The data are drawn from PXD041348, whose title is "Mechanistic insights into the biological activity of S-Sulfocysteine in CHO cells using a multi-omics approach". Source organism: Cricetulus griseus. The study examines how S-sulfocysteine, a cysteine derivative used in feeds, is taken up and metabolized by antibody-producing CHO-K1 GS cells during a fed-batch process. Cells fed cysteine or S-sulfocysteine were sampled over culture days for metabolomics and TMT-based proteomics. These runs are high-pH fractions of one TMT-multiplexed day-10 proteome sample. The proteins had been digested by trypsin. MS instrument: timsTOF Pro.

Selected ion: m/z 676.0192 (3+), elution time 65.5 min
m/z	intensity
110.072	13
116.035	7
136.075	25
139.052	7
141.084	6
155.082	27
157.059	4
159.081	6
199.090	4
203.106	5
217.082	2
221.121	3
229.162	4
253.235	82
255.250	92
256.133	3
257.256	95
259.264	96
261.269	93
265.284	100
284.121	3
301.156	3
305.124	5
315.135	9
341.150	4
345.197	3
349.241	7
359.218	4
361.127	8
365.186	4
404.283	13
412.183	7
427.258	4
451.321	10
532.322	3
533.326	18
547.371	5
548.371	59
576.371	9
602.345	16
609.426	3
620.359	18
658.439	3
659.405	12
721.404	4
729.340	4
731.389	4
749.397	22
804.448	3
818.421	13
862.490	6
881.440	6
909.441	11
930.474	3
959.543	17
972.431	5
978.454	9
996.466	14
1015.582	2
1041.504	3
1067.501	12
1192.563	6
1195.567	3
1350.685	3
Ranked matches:
1. [TMTpro]-VESEC[Carbamidomethyl]SAPGEQPK[TMTpro] - secure
Modified residues: a TMTpro tag on the N-terminus, carbamidomethylation on C5 and a TMTpro tag on K13 | Error: +1.2 ppm | Backbone bonds with an ion: 10 of 12 | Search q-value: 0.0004 | Neutral mass: 2025.036 Da | Order not fixed by the main ion series: G9-Q11
Explained peaks: b1 = 404.283, internal PGEQ = 412.183, y1 = 451.321, b2 = 533.326, y2 = 548.371, b3-H2O = 602.345, b3 = 620.359, y3-NH3 = 659.405, a4 = 721.404, b4-H2O = 731.389, b4 = 749.397, y5 = 862.490, a5 = 881.440, b5 = 909.441, y6 = 959.543, b6-H2O = 978.454, b6 = 996.466, b7 = 1067.501